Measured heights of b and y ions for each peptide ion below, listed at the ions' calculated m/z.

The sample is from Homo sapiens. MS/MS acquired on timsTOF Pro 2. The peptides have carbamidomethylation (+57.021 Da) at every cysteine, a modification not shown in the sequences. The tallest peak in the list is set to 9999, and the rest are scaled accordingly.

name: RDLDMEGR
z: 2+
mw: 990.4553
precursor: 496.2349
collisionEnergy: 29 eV
peak_mz: [272.135,361.183,385.219,492.223,500.246,607.250,631.287,720.334,760.329,817.351,835.361]
ab: [5541,4460,1487,7294,5268,3242,4865,1487,3918,9999,7294]
ion: ["b2","y3","b3","y4","b4","y5","b5","y6","b6","b7","y7"]

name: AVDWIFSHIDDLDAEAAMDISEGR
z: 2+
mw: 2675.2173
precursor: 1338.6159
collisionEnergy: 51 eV
peak_mz: [448.215,472.219,561.299,585.303,676.326,807.367,819.404,949.441,1069.547]
ab: [7245,3767,4782,9999,7680,3479,3623,4782,6957]
ion: ["y4","b4","y5","b5","y6","y7","b7","y9","b9"]

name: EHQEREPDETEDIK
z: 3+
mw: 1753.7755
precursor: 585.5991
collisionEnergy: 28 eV
peak_mz: [260.197,267.109,375.224,395.167,405.180,511.220,524.210,575.742,605.314,616.294,680.311,680.815,690.787,734.357,744.844,748.300,804.842,813.374,946.436,1251.524]
ab: [3134,3508,746,1642,2164,4253,3283,3508,2387,1940,3208,4179,4401,1567,9999,3283,821,1493,1567,821]
ion: ["y2","b2","y3","b3","b6^2+","b8^2+","b4","b9^2+","y5","y10^2+","b5","y11^2+","b11^2+","y6","y12^2+","b12^2+","b13^2+","y13^2+","y8","b10"]

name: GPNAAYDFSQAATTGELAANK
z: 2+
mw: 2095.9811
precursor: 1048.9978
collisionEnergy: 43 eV
peak_mz: [261.156,332.193,340.162,403.230,411.199,516.314,574.262,645.357,689.289,702.378,803.426,836.357,904.473,923.389,975.511,1046.548,1174.606,1193.522]
ab: [1538,4152,6152,3691,4460,4152,1692,4152,9999,6616,6459,5385,1538,1538,4152,3230,3230,3537]
ion: ["y2","y3","b4","y4","b5","y5","b6","y6","b7","y7","y8","b8","y9","b9","y10","y11","y12","b12"]

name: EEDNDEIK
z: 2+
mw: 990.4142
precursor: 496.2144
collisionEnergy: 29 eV
peak_mz: [260.197,389.239,504.266,603.189,618.309,733.336,862.379]
ab: [9682,1158,9369,7260,5473,9999,3684]
ion: ["y2","y3","y4","b5","y5","y6","y7"]

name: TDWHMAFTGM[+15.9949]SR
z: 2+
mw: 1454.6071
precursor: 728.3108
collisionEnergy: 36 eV
peak_mz: [403.161,540.220,671.261,714.324,742.298,785.361,916.402,1053.460,1354.567]
ab: [9999,4196,3703,2715,4814,1235,1605,1482,7035]
ion: ["b3","b4","b5","y6","b6","y7","y8","y9","y11"]

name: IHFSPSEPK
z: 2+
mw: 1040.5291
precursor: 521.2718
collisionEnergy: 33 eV
peak_mz: [244.166,398.219,485.251,557.293,644.325,669.336,791.393]
ab: [3767,6088,5942,9999,3623,1449,4057]
ion: ["y2","b3","b4","y5","y6","b6","y7"]

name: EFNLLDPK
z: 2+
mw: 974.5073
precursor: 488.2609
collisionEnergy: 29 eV
peak_mz: [244.166,277.118,359.193,472.277,504.245,585.361,699.404,846.472]
ab: [9999,7587,7240,3964,4482,8964,7070,4311]
ion: ["y2","b2","y3","y4","b4","y5","y6","y7"]

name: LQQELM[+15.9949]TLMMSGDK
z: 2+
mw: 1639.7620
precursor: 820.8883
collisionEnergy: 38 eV
peak_mz: [242.150,262.140,319.161,370.208,406.193,499.251,537.234,612.335,668.274,759.371,781.358,882.406,1104.543,1271.568]
ab: [4494,3933,6293,6181,6069,1124,9999,2697,6293,4719,3147,2810,2585,1124]
ion: ["b2","y2","y3","b3","y4","b4","y5","b5","y6","b6","y7","y8","b9","y11"]

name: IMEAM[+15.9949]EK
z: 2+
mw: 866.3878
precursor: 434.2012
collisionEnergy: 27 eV
peak_mz: [276.155,374.174,423.191,494.228,623.271,754.311]
ab: [8998,3667,7167,3501,9999,7167]
ion: ["y2","b3","y3","y4","y5","y6"]

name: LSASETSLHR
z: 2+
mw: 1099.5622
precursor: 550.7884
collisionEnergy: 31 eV
peak_mz: [201.123,312.178,359.193,425.262,512.294,613.342,742.384,829.416,900.453,926.458,987.485]
ab: [3806,3581,2015,2387,8803,7685,7089,9999,6718,2387,5371]
ion: ["b2","y2","b4","y3","y4","y5","y6","y7","y8","b9","y9"]